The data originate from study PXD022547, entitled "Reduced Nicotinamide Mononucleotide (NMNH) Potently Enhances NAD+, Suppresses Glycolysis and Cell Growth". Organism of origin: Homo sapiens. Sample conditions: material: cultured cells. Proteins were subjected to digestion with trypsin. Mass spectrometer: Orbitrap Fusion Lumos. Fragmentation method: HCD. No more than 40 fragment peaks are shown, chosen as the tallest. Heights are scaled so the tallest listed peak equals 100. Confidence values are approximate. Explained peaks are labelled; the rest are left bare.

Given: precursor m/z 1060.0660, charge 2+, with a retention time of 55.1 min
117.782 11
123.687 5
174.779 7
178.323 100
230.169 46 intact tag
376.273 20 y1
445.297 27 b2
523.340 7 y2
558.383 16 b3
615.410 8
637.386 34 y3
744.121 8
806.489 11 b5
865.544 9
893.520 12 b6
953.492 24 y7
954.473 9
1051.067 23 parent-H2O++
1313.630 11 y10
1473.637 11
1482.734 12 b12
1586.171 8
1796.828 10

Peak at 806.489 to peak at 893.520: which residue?
A gap of 87.031 fits serine (S), residue mass 87.032.

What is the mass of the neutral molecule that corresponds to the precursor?
(m/z − 1.00728) × 2 = 2118.117 Da.

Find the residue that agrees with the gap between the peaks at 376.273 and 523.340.
The residue matching the gap of 147.067 is phenylalanine (F), residue mass 147.068.

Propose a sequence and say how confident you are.
SK[TMT6plex]LTFSC[Carbamidomethyl]LGGSDNFK[TMT6plex]
Probability: 0.99

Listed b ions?
b2, b3, b5, b6 and b12.